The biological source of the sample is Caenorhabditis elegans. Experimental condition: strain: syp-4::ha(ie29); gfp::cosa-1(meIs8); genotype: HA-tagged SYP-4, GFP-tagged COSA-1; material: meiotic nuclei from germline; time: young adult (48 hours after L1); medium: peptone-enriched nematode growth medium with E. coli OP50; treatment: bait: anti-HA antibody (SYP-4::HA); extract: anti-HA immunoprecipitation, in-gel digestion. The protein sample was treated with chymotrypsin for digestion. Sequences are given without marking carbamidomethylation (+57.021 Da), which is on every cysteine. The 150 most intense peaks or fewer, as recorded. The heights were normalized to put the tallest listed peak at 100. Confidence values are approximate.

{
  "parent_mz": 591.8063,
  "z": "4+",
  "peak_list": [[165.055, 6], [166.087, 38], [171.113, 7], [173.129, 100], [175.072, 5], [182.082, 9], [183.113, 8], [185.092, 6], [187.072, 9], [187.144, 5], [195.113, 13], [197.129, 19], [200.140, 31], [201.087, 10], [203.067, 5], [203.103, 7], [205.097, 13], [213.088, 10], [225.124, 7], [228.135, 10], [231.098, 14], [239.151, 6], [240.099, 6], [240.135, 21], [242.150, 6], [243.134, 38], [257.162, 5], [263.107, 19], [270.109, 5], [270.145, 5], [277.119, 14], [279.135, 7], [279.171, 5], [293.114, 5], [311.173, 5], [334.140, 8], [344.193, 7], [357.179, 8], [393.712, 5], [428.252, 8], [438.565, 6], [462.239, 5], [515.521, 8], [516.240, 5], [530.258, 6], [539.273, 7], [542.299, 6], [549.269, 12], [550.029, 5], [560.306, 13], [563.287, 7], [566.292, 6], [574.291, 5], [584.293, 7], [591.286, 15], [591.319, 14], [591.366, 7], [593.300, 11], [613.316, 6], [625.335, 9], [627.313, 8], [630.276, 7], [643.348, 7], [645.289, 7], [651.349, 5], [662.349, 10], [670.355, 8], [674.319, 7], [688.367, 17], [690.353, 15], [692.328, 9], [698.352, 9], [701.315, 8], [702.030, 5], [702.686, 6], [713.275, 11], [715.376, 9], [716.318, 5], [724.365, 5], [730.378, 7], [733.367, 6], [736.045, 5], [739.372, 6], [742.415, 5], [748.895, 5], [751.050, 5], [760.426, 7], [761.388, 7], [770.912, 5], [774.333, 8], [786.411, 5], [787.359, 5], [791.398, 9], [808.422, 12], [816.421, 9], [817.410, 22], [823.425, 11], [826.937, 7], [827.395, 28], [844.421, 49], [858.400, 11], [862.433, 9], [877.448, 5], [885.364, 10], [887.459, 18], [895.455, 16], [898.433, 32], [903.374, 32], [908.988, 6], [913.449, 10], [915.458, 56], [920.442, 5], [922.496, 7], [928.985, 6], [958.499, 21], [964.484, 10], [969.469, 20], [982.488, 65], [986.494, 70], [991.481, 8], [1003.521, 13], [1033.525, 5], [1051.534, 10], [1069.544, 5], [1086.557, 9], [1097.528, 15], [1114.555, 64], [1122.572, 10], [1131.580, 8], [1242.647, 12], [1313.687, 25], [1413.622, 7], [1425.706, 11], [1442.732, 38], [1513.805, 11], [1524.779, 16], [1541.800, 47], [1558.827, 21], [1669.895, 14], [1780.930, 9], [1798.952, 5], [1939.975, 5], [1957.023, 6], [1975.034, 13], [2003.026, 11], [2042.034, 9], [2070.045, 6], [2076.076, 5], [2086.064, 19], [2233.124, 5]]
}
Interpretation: KTREEAEAAQKAEVKFGETEL
Certainty: 0.99
Elemental formula: C101H166N28O37 | Bond coverage: 15 of 20 | Protein: Lupus La protein (ssb-1, O01806) | Position in protein: 160-180
Peaks accounted for: internal-GE = 187.07; internal-KA = 200.14; internal-EA = 201.09; internal-ET-CO = 203.10; internal-FG = 205.10; internal-ET-H2O = 213.09; internal-ET = 231.10; y2-H2O = 243.13; internal-QK = 257.16; internal-FGE = 334.14; internal-KAEV = 428.25; b12^3 = 438.57; internal-KFGE = 462.24; internal-TREE = 516.24; b10-NH3^2 = 549.27; b11-NH3^2 = 613.32; b17^3 = 625.34; b5-NH3 = 627.31; b6-NH3 = 698.35; b19^3 = 702.03; b6 = 715.38; y15-H2O^2 = 816.42; y7 = 823.43; b15-NH3^2 = 826.94; b7-NH3 = 827.40; b7 = 844.42; a8 = 887.46; b8-NH3 = 898.43; b16^2 = 908.99; b8 = 915.46; y8 = 922.50; b17-NH3^2 = 928.99; a9 = 958.50; b9-NH3 = 969.47; b9 = 986.49; y9-H2O = 1033.53; y9 = 1051.53; a10 = 1086.56; b10-NH3 = 1097.53; b10 = 1114.56; y10 = 1122.57; b11 = 1242.65; b12 = 1313.69; b13-NH3 = 1425.71; b13 = 1442.73; a14 = 1513.81; b14-NH3 = 1524.78; b14 = 1541.80; b15 = 1669.90; b16-H2O = 1798.95; a18 = 1975.03; b18 = 2003.03; b19-H2O = 2086.06; b20 = 2233.12